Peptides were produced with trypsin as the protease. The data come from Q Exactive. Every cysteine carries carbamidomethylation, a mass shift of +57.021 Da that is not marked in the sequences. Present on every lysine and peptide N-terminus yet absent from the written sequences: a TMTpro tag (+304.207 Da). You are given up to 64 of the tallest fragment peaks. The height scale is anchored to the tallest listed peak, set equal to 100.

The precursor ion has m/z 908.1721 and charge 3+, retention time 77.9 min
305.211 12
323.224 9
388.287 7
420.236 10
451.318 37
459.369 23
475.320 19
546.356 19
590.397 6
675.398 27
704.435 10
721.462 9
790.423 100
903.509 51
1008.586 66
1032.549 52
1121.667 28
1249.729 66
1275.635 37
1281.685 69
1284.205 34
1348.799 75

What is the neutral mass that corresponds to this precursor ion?
Subtract 1.00728 from the m/z and multiply the result by 3: 2721.494 Da.

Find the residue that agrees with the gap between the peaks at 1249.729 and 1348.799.
Here the gap is 99.070, a match for valine (V) with its residue mass of 99.068.

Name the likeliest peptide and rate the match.
GLAEDIENEVVQITWNRK, probability 0.99

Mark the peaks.
790.423 → b5
1348.799 → y8
1249.729 → y7
1008.586 → y5
1032.549 → b7
903.509 → b6
451.318 → y1
1275.635 → b9
1121.667 → y6
675.398 → b4
546.356 → b3
475.320 → b2
305.211 → cleaved tag
704.435 → y3-NH3
721.462 → y3
590.397 → y2-NH3

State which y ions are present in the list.
y1, y3, y5, y6, y7 and y8.

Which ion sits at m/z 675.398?
m/z 675.398 = b4; the first 4 residues (GLAE), charge 1+.

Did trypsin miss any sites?
1, on the C-terminal side of R17.

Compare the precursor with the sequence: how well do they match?
Computed m/z 908.1722, giving -0.1 ppm error.